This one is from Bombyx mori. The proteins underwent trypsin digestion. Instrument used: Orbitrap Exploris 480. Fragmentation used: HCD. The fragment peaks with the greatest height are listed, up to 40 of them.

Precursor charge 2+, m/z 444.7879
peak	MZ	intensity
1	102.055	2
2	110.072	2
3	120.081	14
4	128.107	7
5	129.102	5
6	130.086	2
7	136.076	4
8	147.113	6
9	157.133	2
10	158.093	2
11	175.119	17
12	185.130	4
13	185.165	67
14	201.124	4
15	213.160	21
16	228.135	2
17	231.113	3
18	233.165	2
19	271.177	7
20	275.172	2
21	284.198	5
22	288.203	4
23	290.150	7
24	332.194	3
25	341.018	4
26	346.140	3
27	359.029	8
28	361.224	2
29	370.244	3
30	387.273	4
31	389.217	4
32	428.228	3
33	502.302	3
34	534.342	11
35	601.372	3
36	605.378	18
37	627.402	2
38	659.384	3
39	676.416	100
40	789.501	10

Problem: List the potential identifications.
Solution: VIAAFVLR, high, 99%

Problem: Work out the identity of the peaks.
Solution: 120.081 -> F immonium; 157.133 -> int. IA-CO; 158.093 -> y(1)-NH3; 175.119 -> y(1); 185.130 -> int. IA; 185.165 -> a(2); 213.160 -> b(2); 271.177 -> y(2)-NH3; 284.198 -> b(3); 288.203 -> y(2); 290.150 -> int. AAF; 370.244 -> y(3)-NH3; 387.273 -> y(3); 389.217 -> int. AAFV; 502.302 -> b(5); 534.342 -> y(4); 601.372 -> b(6); 605.378 -> y(5); 659.384 -> y(6)-NH3; 676.416 -> y(6); 789.501 -> y(7)

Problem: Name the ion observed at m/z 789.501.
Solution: Assignment for m/z 789.501: y(7), i.e. the last 7 residues (IAAFVLR), charge 1+.

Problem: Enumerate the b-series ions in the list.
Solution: b2, b3, b5 and b6.

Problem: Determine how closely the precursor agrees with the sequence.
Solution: Calculated m/z: 444.7869; error: +2.2 ppm.